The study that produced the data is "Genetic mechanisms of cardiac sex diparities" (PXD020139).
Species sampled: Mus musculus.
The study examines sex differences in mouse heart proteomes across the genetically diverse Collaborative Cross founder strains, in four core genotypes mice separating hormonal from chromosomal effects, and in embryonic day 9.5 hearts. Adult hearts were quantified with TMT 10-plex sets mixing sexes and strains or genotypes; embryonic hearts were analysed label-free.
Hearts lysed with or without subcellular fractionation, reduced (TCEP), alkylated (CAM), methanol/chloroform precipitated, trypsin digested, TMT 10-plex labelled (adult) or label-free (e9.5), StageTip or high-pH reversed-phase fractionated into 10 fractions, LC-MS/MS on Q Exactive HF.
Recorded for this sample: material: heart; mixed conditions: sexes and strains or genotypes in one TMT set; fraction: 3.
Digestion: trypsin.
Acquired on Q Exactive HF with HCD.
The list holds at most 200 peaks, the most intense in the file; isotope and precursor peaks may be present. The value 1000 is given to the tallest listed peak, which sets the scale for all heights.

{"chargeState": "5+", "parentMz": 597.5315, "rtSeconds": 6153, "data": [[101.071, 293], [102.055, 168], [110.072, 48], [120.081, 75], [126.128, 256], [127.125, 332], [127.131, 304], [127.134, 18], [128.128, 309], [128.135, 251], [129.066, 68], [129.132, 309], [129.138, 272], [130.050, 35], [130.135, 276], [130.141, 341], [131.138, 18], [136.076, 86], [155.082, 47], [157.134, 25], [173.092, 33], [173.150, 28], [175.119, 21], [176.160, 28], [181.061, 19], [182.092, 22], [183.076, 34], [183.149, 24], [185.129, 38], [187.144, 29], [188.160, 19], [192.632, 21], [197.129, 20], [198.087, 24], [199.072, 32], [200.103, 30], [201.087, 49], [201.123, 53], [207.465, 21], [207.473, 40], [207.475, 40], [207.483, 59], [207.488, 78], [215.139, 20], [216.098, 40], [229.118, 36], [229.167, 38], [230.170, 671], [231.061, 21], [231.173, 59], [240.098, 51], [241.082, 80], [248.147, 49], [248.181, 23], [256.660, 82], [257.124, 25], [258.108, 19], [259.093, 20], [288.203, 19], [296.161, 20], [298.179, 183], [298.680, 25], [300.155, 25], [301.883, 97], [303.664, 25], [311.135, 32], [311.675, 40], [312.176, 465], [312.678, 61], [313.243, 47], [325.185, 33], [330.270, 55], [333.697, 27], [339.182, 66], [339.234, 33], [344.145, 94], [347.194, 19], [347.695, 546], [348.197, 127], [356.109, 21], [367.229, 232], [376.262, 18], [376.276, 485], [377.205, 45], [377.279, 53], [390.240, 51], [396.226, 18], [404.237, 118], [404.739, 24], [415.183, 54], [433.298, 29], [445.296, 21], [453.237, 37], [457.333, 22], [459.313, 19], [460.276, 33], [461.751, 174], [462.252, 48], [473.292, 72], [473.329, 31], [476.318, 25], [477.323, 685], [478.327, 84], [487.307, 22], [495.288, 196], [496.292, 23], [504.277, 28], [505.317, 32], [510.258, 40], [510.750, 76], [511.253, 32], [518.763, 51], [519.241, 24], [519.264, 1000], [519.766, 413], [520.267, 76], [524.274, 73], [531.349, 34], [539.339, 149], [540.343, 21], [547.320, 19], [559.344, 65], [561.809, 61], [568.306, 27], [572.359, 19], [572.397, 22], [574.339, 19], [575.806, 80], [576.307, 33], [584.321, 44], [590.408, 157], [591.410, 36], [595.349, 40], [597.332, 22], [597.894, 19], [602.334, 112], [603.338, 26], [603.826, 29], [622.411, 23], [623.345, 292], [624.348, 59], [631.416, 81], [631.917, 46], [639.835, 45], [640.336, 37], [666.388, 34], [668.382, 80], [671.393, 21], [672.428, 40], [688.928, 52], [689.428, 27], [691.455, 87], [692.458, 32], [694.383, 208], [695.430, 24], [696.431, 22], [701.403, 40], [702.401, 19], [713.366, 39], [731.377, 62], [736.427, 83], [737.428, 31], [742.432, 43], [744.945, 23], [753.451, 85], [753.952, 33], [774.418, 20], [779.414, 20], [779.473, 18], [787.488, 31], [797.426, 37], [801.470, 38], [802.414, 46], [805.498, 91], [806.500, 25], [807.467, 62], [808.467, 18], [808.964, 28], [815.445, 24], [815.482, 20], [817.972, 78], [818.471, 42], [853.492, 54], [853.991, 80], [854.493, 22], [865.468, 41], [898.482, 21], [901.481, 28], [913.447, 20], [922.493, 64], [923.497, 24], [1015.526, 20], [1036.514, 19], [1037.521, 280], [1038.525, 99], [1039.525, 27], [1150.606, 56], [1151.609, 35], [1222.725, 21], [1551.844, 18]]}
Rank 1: [+229.1629]-HQQALDDLQAEEDK[+229.1629]VNTLTK[+229.1629], confident, 99%
Mass error: -0.7 ppm; Explained intensity: 80%; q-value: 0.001; Specificity: one end was not made by the enzyme; Residues whose order the peaks leave open: K14-V15
Identified fragments:
101.071 immonium Q
102.055 immonium E
110.072 immonium H
126.128 reporter
127.125 reporter
127.131 reporter
127.134 reporter
128.128 reporter
128.135 reporter
129.132 reporter
129.138 reporter
130.135 reporter
130.141 reporter
131.138 reporter
157.134 AL-CO internal
173.092 AE-CO internal
183.076 AE-H2O internal
185.129 AL internal
187.144 TL-CO internal
197.129 TL-H2O internal
198.087 NT-H2O internal
200.103 QA internal
201.087 AE internal
201.123 LD-CO internal
215.139 TL internal
216.098 NT internal
229.118 LD internal
230.170 tag ion
231.061 DD internal
231.173 tag ion iso1
241.082 EE-H2O internal
248.147 b2++
257.124 QQ internal
259.093 EE internal
300.155 ALD internal
303.664 b3-NH3++
312.176 b3++
312.678 b3++ iso1
339.182 b4-NH3++
339.234 a1
344.145 LDD internal
347.695 b4++
348.197 b4++ iso1
367.229 b1
376.276 y1
377.279 y1 iso1
404.237 b5++
404.739 b5++ iso1
415.183 ALDD internal
445.296 DK[+229.1629]-CO internal
453.237 b6-NH3++
457.333 K[+229.1629]V internal
459.313 y2-H2O
461.751 b6++
462.252 b6++ iso1
473.292 DK[+229.1629] internal
477.323 y2
478.327 y2 iso1
495.288 b2
496.292 b2 iso1
510.258 b7-H2O++
510.750 b7-NH3++
511.253 b7-NH3++ iso1
519.264 b7++
519.766 b7++ iso1
520.267 b7++ iso2
572.359 DK[+229.1629]V internal
572.397 y3-H2O
575.806 b8++
576.307 b8++ iso1
584.321 EDK[+229.1629]-H2O internal
590.408 y3
591.410 y3 iso1
595.349 a3
602.334 EDK[+229.1629] internal
603.338 EDK[+229.1629] internal iso1
622.411 y7-H2O++
623.345 b3
624.348 b3 iso1
631.416 y7++
631.917 y7++ iso1
639.835 b9++
640.336 b9++ iso1
666.388 a4
672.428 K[+229.1629]VNT internal
688.928 y8++
689.428 y8++ iso1
691.455 y4
692.458 y4 iso1
694.383 b4
701.403 EDK[+229.1629]V internal
702.401 EDK[+229.1629]V internal iso1
731.377 EEDK[+229.1629] internal
753.451 y9++
753.952 y9++ iso1
779.473 a5
787.488 y5-H2O
805.498 y5
806.500 y5 iso1
807.467 b5
808.467 b5 iso1
808.964 y10-H2O++
817.972 y10++
818.471 y10++ iso1
853.492 y11++
853.991 y11++ iso1
854.493 y11++ iso2
922.493 b6
923.497 b6 iso1
1037.521 b7
1038.525 b7 iso1
1039.525 b7 iso2
1150.606 b8
1151.609 b8 iso1